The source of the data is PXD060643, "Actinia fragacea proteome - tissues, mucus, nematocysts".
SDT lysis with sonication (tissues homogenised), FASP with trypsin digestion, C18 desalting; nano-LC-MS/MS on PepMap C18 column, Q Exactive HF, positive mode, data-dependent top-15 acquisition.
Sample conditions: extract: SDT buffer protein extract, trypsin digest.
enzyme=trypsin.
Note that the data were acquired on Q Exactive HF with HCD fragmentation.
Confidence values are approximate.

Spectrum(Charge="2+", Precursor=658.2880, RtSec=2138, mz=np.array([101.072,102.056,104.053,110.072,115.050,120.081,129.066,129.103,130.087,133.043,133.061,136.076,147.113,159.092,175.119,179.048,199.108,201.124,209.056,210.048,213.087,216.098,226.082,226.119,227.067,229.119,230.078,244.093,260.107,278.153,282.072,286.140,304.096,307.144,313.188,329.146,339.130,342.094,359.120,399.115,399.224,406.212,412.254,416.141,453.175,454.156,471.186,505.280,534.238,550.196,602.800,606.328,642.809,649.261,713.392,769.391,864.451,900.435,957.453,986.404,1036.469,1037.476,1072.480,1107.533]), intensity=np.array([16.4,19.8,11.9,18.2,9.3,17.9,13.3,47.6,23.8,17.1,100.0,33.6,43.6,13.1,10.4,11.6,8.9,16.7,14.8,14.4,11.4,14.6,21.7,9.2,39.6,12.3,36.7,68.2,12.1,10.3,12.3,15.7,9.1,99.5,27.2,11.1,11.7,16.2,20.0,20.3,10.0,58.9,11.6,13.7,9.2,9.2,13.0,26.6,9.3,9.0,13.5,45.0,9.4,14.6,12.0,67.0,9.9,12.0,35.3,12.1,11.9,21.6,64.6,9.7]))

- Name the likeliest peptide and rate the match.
  DQDGMYTVVC(cam)K
Est. probability: 99%

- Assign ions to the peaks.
  101.072 -> imm(Q) | 104.053 -> imm(M) | 129.103 -> y(1)-H2O+ | 130.087 -> y(1)-NH3+ | 133.043 -> imm(C(cam)) | 136.076 -> imm(Y) | 147.113 -> y(1)+ | 201.124 -> int TV | 216.098 -> a(2)+ | 226.082 -> b(2)-H2O+ | 227.067 -> b(2)-NH3+ | 244.093 -> b(2)+ | 260.107 -> int VC(cam) | 304.096 -> int DGM | 307.144 -> y(2)+ | 342.094 -> b(3)-NH3+ | 359.120 -> b(3)+ | 399.115 -> b(4)-NH3+ | 406.212 -> y(3)+ | 416.141 -> b(4)+ | 505.280 -> y(4)+ | 606.328 -> y(5)+ | 769.391 -> y(6)+ | 900.435 -> y(7)+ | 957.453 -> y(8)+ | 1072.480 -> y(9)+

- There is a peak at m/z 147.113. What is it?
  m/z 147.113 represents y(1)+, namely the last residue (K), charge 1+.

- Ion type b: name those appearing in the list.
  b2, b3 and b4.

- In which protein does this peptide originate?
  Lipoxygenase homology domain-containing protein 1-like (LOC116308302, A0A6P8J4E4, Actinia tenebrosa), residues 1421 to 1431.